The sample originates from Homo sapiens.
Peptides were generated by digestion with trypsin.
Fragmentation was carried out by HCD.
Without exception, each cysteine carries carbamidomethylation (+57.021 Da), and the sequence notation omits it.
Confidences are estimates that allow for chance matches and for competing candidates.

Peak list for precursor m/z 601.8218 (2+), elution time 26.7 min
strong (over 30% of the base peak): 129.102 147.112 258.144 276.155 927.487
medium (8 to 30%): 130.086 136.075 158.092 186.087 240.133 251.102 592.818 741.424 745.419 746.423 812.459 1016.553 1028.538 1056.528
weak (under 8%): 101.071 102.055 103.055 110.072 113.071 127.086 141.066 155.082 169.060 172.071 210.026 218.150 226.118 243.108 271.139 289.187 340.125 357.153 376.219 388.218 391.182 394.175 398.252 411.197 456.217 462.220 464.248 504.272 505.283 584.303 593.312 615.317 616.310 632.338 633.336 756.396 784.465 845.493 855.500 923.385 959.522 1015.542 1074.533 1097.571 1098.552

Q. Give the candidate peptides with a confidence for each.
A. LGARITEADEK
Confidence: 0.99

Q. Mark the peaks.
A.
147.11	y1+
276.16	y2+
391.18	y3+
462.22	y4+
398.25	b4+
741.42	b7+
812.46	b8+
927.49	b9+
464.25	b9++
1056.53	b10+
129.10	y1-H2O+
130.09	y1-NH3+
258.14	y2-H2O+
784.47	a8+
1028.54	a10+
592.82	precursor-H2O++
593.31	precursor-NH3++
102.06	immonium E

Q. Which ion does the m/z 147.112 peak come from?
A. The peak at m/z 147.112 is y1+: the last residue (K), charge 1+.